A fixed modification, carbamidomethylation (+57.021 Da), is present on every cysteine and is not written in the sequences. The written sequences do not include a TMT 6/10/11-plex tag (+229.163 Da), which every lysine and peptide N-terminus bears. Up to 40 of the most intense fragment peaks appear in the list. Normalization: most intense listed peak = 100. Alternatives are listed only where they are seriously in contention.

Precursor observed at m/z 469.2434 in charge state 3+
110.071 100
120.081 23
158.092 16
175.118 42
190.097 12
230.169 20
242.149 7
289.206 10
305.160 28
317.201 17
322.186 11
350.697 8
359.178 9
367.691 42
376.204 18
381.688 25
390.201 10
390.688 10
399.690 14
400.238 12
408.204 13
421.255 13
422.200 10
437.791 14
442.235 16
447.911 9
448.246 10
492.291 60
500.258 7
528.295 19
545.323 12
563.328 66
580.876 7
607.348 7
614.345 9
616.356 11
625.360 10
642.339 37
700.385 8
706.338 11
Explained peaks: [(175.118, "y1"), (322.186, "y2"), (421.255, "y3"), (492.291, "y4"), (563.328, "y5"), (700.385, "y6"), (350.697, "y6^2+"), (317.201, "b1"), (706.338, "b4"), (422.200, "b5^2+"), (158.092, "y1-NH3"), (305.160, "y2-NH3"), (400.238, "b2-CH4SO"), (528.295, "b3-CH4SO"), (642.339, "b4-CH4SO"), (289.206, "a1"), (447.911, "p-CH4SO^3+"), (242.149, "int(AAV)"), (110.071, "immonium H"), (120.081, "immonium F"), (230.169, "whole tag"), (448.246, "p-CH4SO^3+ M+1")]
Proposed peptide: SM[Oxidation]QNHAAVFR, probability 99%
Modified residues: oxidation on M2; Explained intensity: 68%; Backbone bonds with an ion: 7 of 9; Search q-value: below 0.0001; Protein's organism: Mus musculus; Precursor neutral mass: 1404.708 Da; Residues the ladder does not order: M2-N4

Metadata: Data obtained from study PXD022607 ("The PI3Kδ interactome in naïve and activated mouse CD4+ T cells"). Sampled organism(s): Mus musculus. Recorded for this sample: material: CD4+ T cell blasts; extract: streptavidin affinity purification; mixed: p110δ-AviTag vs control pull-down, unstimulated vs TCR-stimulated. The peptides result from digestion with trypsin. Spectra from Q Exactive Plus, fragmentation method HCD.